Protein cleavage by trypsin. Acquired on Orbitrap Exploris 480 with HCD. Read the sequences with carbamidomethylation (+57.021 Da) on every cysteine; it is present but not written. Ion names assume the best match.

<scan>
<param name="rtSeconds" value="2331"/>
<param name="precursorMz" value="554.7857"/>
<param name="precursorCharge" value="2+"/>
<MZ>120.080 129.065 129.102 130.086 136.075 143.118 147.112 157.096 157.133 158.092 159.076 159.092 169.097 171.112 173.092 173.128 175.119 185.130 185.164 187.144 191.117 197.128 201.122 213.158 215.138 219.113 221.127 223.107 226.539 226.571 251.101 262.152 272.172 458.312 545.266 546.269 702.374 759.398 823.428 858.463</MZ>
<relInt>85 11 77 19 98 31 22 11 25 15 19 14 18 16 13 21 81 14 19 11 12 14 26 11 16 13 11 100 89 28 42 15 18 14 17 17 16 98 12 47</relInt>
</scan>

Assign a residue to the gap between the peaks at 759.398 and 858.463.
Observed 99.065, residue mass 99.068, matched to valine (V).

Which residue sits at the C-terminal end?
Arginine (R).

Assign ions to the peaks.
223.107 (a2) | 759.398 (y7) | 136.075 (imm(Y)) | 175.119 (y1) | 129.102 (int(VG-CO)) | 858.463 (y8) | 251.101 (b2) | 143.118 (int(VA-CO)) | 157.133 (int(AI-CO)) | 546.269 (precursor-NH3++) | 171.112 (int(VA)) | 702.374 (y6) | 158.092 (y1-NH3) | 458.312 (y4) | 185.130 (int(AI)) | 157.096 (int(VG))

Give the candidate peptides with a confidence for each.
  SYVGEDVAIR (confidence 99%)

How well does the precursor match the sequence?
Error in ppm: +0.7 (calculated m/z 554.7853).

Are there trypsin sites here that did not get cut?
Missed cleavages: none.